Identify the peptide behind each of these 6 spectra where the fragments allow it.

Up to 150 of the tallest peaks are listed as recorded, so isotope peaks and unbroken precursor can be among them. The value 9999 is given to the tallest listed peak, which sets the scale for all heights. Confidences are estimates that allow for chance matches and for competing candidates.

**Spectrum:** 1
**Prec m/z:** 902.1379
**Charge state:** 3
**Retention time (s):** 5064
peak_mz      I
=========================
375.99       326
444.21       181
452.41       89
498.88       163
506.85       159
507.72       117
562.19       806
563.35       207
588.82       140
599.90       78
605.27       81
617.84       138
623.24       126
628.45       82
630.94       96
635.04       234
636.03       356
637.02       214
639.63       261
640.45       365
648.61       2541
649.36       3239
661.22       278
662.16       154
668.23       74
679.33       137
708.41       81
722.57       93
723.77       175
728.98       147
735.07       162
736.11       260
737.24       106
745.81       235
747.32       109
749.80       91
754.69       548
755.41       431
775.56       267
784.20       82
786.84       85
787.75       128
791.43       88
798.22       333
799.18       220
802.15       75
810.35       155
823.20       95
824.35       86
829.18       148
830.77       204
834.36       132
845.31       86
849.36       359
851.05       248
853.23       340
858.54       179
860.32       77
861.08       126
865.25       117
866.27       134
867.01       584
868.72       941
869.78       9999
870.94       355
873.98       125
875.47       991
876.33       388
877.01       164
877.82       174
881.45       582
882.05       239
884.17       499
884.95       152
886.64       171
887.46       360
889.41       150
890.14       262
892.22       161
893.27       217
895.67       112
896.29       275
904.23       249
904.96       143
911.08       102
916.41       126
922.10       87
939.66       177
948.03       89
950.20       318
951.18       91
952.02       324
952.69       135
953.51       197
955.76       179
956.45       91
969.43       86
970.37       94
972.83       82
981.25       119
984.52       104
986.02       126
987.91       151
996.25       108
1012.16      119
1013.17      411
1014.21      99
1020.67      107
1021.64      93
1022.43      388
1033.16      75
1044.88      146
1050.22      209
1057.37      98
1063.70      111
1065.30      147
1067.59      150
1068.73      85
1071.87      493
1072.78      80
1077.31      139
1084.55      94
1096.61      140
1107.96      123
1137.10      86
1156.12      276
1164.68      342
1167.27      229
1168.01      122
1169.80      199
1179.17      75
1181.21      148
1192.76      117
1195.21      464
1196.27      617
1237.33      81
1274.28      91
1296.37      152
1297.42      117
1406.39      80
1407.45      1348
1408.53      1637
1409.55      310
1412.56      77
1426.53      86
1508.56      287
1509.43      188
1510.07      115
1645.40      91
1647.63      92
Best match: [TMT6plex]-LTPSFEYQPDPWNTHVWK[TMT6plex] picked at isotope +1 - confident
Modified residues: a TMT 6/10/11-plex tag on the N-terminus and a TMT 6/10/11-plex tag on K18
Molecular formula: C123[13C]8H185N27[15N]2O33
Share of listed intensity explained: 17%
Organism: Mus musculus
Neutral mass: 2703.392 Da (M+1 peak)
Peak annotations: 375.99 [y1] | 562.19 [y2] | 563.35 [y2 iso1] | 648.61 [y8++] | 661.22 [y3] | 662.16 [y3 iso1] | 754.69 [y10++] | 798.22 [y4] | 799.18 [y4 iso1] | 904.23 [b6] | 1195.21 [b8] | 1407.45 [b10] | 1508.56 [y10] | 1509.43 [y10 iso1]

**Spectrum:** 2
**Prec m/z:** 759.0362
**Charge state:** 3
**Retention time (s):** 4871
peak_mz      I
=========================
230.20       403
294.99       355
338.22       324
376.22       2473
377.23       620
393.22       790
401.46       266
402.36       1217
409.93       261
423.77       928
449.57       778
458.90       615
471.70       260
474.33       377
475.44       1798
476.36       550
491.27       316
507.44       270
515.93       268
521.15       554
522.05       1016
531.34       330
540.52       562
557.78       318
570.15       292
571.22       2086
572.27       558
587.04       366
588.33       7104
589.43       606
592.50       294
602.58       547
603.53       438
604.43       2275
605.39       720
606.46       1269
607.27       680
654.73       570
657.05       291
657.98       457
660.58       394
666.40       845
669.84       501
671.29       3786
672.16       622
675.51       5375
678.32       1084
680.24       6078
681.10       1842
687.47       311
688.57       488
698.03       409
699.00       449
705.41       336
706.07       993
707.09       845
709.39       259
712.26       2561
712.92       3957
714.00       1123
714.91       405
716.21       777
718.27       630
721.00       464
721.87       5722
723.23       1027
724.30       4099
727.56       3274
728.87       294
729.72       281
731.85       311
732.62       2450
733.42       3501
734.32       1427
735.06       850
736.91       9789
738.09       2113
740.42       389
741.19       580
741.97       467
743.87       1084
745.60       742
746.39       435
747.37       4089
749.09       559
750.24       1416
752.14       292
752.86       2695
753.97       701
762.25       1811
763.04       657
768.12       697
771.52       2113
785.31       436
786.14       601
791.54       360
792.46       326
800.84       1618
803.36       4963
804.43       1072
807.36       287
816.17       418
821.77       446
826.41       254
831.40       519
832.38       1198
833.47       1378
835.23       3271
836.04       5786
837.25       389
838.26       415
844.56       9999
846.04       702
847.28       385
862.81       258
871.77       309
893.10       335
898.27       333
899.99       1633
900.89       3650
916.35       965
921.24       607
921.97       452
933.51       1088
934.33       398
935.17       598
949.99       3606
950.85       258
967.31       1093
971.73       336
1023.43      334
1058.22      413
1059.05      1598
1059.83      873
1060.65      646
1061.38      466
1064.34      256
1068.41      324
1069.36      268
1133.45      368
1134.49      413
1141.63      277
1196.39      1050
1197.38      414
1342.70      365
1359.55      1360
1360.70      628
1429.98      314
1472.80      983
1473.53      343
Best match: [TMT6plex]-VADYC[Carbamidomethyl]ENN[Deamidated]YIQSPDK[TMT6plex] - tentative / [TMT6plex]-VADYC[Carbamidomethyl]EN[Deamidated]NYIQSPDK[TMT6plex] - tentative
The doubt is over which residue is modified.
Organism: Mus musculus
Neutral mass: 2274.087 Da
Peak annotations (best match): 376.22 [y1] | 377.23 [y1 iso1] | 402.36 [y5++] | 491.27 [y2] | 571.22 [y3-NH3] | 572.27 [y3-NH3 iso1] | 588.33 [y3] | 589.43 [y3 iso1] | 671.29 [b9-H2O++] | 675.51 [y4] | 678.32 [b4] | 680.24 [b9++] | 736.91 [b10++] | 800.84 [b11++] | 803.36 [y5] | 804.43 [y5 iso1] | 835.23 [b12-H2O++] | 838.26 [b5] | 844.56 [b12++] | 916.35 [y6] | 967.31 [b6] | 1196.39 [b8] | 1197.38 [b8 iso1] | 1359.55 [b9] | 1360.70 [b9 iso1] | 1472.80 [b10]

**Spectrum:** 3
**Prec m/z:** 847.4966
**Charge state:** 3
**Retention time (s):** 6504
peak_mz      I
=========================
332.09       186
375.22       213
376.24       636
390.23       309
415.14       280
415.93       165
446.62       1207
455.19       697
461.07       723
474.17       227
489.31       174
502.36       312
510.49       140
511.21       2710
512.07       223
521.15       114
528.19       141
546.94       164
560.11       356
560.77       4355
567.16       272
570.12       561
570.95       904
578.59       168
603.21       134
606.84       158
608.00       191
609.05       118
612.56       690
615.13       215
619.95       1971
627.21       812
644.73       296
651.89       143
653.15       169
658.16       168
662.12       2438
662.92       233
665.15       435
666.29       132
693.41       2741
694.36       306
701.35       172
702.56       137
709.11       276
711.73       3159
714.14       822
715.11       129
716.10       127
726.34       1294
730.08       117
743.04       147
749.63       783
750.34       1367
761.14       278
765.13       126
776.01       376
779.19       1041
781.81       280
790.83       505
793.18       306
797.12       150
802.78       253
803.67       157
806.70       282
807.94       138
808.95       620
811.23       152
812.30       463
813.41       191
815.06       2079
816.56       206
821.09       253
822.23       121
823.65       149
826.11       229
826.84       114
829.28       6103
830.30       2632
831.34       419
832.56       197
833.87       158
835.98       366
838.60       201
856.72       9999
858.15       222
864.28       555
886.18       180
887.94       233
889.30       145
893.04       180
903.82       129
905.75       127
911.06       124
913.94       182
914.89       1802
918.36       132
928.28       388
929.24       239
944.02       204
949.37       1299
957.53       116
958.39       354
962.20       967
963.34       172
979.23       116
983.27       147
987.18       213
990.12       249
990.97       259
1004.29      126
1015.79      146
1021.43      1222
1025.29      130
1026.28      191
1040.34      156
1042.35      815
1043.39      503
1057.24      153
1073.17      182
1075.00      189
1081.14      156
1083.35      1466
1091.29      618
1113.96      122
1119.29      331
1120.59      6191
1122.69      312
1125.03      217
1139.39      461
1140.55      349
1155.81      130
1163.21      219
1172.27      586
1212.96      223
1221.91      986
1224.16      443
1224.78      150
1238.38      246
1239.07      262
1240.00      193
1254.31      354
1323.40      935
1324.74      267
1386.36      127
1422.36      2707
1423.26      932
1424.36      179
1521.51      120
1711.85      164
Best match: [TMT6plex]-N[Deamidated]LISPDLGVVFLNVPENLK[TMT6plex] - leaning
Neutral mass: 2539.468 Da
Peak annotations: 376.24 [y1] | 619.95 [b10++] | 693.41 [b11++] | 750.34 [b12++] | 779.19 [y12++] | 829.28 [y5] | 830.30 [y5 iso1] | 835.98 [y13++] | 856.72 [b14++] | 1042.35 [y17++] | 1083.35 [b18++]

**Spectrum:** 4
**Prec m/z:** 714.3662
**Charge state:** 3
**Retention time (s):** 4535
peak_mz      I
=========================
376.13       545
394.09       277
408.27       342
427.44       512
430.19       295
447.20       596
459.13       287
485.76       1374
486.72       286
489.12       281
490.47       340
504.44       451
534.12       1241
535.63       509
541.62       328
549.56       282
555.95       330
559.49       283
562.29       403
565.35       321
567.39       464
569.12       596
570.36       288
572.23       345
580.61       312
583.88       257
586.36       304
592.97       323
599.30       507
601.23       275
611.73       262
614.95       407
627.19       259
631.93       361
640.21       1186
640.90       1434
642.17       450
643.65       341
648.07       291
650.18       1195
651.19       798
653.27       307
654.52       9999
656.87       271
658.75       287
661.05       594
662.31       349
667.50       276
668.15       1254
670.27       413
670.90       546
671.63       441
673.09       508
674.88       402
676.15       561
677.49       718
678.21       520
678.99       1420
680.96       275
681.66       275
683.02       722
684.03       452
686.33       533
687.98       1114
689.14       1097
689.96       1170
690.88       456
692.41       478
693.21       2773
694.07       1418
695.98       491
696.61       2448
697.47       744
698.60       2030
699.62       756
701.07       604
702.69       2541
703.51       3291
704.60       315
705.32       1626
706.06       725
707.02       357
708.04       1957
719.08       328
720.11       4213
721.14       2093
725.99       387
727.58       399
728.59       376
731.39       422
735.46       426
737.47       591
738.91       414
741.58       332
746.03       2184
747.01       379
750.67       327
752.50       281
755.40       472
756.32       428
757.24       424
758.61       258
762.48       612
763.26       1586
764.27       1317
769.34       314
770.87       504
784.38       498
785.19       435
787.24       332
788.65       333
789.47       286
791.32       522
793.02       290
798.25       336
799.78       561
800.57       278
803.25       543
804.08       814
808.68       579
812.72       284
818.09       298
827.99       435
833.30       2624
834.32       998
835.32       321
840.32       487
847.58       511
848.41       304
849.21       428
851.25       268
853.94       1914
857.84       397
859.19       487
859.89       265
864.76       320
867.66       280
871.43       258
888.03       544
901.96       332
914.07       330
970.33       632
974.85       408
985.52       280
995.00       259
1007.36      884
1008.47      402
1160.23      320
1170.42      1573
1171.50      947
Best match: [TMT6plex]-YQEIPFYHIWSGSQR picked at isotope +1 - confident
Modified residues: a TMT 6/10/11-plex tag on the N-terminus
Molecular formula: C98[13C]4H143N24[15N]O26
Share of listed intensity explained: 33%
Organism: Mus musculus
Neutral mass: 2140.077 Da (M+1 peak)
Peak annotations: 485.76 [y8++] | 534.12 [y5] | 640.90 [y10++] | 650.18 [b3] | 654.52 [b8++] | 708.04 [parent-H2O+++] | 720.11 [y6] | 721.14 [y6 iso1] | 746.03 [y12++] | 763.26 [b4] | 804.08 [b10++] | 833.30 [y7] | 834.32 [y7 iso1] | 970.33 [y8] | 1007.36 [b6] | 1008.47 [b6 iso1] | 1170.42 [b7] | 1171.50 [b7 iso1]

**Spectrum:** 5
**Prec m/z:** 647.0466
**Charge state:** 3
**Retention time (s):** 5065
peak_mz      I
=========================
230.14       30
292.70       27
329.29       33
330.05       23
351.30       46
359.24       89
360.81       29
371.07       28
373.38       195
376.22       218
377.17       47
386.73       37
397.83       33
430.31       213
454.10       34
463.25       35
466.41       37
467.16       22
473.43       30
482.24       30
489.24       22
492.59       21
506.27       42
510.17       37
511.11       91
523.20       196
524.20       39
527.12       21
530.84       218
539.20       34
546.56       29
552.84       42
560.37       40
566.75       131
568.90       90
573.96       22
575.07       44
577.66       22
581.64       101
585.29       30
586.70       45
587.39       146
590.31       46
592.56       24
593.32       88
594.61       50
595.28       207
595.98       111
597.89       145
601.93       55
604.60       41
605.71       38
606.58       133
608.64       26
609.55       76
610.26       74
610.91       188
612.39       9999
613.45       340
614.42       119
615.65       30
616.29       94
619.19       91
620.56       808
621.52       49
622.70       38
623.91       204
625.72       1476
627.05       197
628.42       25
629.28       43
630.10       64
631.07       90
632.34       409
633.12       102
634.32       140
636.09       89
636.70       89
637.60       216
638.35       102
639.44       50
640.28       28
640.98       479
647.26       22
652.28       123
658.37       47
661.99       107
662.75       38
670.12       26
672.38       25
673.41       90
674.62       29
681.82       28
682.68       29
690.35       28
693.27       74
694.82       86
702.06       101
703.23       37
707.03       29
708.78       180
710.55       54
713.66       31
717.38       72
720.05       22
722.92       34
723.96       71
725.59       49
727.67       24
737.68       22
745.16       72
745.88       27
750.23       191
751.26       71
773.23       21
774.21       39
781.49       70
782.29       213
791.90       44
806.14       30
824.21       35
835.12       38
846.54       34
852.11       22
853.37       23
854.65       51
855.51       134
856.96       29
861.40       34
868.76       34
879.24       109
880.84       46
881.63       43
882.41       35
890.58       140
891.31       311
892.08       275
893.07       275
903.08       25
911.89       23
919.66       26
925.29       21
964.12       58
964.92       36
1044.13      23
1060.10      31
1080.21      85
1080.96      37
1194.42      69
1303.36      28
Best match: [TMT6plex]-K[TMT6plex]GTPW[Dioxidation]EGGLFK[TMT6plex] - tentative
Neutral mass: 1938.118 Da
Peak annotations: 376.22 [y1] | 377.17 [y1 iso1] | 530.84 [b5++] | 595.28 [b6++] | 623.91 [b7++] | 640.98 [parent-H2O+++] | 782.29 [b10++]

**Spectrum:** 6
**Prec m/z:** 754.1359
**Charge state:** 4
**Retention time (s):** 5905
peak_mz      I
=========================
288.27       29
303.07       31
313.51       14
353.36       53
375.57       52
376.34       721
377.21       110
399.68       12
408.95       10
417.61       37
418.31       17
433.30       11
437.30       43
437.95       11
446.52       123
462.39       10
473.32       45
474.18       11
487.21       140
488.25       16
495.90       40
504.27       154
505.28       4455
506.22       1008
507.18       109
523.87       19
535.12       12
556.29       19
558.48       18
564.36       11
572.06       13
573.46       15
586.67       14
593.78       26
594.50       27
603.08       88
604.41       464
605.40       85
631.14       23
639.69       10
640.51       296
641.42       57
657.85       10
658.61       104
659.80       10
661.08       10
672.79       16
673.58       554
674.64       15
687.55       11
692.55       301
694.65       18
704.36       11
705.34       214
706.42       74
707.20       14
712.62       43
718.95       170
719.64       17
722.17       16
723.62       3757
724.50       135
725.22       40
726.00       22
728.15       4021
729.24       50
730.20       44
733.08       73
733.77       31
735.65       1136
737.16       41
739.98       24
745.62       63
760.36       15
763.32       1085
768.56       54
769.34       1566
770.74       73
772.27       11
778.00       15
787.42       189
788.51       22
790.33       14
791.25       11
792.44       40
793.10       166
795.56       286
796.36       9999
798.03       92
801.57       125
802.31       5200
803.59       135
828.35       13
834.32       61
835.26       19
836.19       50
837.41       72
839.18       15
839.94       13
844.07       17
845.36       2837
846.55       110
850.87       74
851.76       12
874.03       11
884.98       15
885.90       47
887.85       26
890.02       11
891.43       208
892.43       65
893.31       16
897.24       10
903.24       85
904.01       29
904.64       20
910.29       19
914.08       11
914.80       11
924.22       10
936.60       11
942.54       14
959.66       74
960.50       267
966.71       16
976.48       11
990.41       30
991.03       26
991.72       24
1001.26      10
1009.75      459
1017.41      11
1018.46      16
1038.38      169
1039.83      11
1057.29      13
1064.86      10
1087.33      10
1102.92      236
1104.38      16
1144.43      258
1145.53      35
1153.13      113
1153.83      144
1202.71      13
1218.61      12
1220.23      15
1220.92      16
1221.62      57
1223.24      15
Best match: [TMT6plex]-RDFM[Carbamidomethyl]AALEAEPYDDIVGETVEK[TMT6plex] - doubtful
Neutral mass: 3012.514 Da
Peak annotations: 376.34 [y1] | 377.21 [y1 iso1] | 505.28 [y2] | 506.22 [y2 iso1] | 604.41 [y3] | 605.40 [y3 iso1] | 705.34 [y4] | 706.42 [y4 iso1] | 891.43 [y6] | 892.43 [y6 iso1] | 960.50 [b6-H2O]

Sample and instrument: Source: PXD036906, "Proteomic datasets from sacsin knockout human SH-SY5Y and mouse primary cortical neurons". Origin (species): Mus musculus. Digested with trypsin. Peptides were fragmented with CID. Low-resolution MS/MS; allow 0.5 m/z on fragment masses.